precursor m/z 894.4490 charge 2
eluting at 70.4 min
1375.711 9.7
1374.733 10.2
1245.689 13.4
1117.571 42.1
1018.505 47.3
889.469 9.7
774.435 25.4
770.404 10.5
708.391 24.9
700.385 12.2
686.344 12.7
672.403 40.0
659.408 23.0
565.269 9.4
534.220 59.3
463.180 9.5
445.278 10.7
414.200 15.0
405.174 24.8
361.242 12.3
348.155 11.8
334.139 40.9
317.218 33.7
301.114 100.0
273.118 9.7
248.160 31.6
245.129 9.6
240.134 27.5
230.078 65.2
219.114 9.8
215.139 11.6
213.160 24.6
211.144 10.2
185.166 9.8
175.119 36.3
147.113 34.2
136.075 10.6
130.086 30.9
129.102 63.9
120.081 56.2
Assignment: NDALEKVEDDTLQGLK
Conf.: 0.90
Runners-up: none close
Chemical formula: C75H126N20O30
Mass error: -6.4 ppm
Matched intensity: 51%
Taxon: Mus musculus
Observed mass: 1786.883 Da
Marked peaks: 147.113 is y1 | 317.218 is y3 | 445.278 is y4 | 659.408 is y6 | 774.435 is y7 | 889.469 is y8 | 1018.505 is y9 | 1117.571 is y10 | 230.078 is b2 | 301.114 is b3 | 414.200 is b4 | 770.404 is b7 | 129.102 is y1-18 | 130.086 is y1-17 | 273.118 is a3 | 215.139 is TL internal

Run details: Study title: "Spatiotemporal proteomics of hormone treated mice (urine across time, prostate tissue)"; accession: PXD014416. Sample: Mus musculus. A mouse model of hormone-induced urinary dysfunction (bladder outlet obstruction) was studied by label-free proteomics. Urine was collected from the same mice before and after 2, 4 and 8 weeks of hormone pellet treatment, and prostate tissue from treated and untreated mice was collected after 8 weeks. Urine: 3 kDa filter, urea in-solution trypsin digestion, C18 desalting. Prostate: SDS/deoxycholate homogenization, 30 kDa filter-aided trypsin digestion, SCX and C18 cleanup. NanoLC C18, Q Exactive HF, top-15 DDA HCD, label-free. The protein sample was treated with trypsin for digestion. MS2 fragmentation method: HCD.